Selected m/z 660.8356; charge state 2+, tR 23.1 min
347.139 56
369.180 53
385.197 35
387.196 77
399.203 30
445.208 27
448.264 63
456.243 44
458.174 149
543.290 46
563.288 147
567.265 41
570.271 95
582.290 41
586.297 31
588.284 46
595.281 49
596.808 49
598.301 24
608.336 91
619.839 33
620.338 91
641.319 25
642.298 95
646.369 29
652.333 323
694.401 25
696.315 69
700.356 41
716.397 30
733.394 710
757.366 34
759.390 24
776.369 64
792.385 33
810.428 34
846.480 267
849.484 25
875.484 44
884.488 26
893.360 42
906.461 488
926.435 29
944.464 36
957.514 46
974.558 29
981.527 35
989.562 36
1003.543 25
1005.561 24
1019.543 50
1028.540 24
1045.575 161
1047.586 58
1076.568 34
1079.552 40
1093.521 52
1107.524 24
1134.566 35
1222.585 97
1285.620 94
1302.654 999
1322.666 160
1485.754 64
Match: QM[Oxidation]AQIAVDAVMK
Estimated confidence: secure
Alternative assignments: none close
Molecular formula: C55H97N15O18S2
Precursor mass error: -0.8 ppm
Precursor neutral mass: 1319.657 Da
Peaks accounted for:
347.139 56 b3
369.180 53 ?
385.197 35 ?
387.196 77 ?
399.203 30 ?
445.208 27 ?
448.264 63 y4
456.243 44 ?
458.174 149 b4-NH3
543.290 46 ?
563.288 147 y5
567.265 41 ?
570.271 95 b5-H2O
582.290 41 ?
586.297 31 ?
588.284 46 b5
595.281 49 ?
596.808 49 y11 2+
598.301 24 ?
608.336 91 ?
619.839 33 ?
620.338 91 ?
641.319 25 ?
642.298 95 b6-NH3
646.369 29 ?
652.333 323 ?
694.401 25 ?
696.315 69 ?
700.356 41 ?
716.397 30 ?
733.394 710 y7
757.366 34 ?
759.390 24 ?
776.369 64 ?
792.385 33 ?
810.428 34 ?
846.480 267 y8
849.484 25 ?
875.484 44 ?
884.488 26 ?
893.360 42 ?
906.461 488 ?
926.435 29 b9-H2O
944.464 36 b9
957.514 46 y9-NH3
974.558 29 ?
981.527 35 ?
989.562 36 ?
1003.543 25 ?
1005.561 24 ?
1019.543 50 ?
1028.540 24 y10-NH3
1045.575 161 y10
1047.586 58 ?
1076.568 34 ?
1079.552 40 ?
1093.521 52 ?
1107.524 24 ?
1134.566 35 ?
1222.585 97 ?
1285.620 94 ?
1302.654 999 ?
1322.666 160 ?
1485.754 64 ?

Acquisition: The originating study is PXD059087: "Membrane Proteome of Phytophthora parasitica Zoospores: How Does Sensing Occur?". The origin of the sample is Phytophthora nicotianae. Sample conditions: material: zoospore flagella membrane fraction; time: zoospore stage; medium: V8 liquid medium, then 2% water agar for 7 days, zoospores released in water; extract: membrane-enriched (Mem-PER), SDS-PAGE gel band in-gel tryptic digest. Protein cleavage by trypsin. Spectra were acquired on timsTOF Pro.